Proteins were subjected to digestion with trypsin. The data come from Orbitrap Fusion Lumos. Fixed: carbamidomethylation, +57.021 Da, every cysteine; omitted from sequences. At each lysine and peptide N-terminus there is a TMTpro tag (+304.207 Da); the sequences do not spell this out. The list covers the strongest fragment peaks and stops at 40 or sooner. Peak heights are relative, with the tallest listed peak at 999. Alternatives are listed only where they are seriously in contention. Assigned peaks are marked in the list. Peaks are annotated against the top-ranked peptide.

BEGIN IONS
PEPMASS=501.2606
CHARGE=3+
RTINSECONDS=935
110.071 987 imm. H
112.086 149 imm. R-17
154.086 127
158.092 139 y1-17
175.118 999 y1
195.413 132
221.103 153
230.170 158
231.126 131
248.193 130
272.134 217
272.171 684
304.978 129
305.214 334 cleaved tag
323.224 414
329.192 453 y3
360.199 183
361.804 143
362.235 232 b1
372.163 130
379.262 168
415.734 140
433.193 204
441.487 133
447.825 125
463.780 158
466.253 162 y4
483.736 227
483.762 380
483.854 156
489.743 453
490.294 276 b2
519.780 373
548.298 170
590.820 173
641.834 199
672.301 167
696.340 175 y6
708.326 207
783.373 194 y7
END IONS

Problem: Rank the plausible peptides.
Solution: GQTQSTEHPGR
Est. probability: 0.99

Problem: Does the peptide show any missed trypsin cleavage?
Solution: None were missed.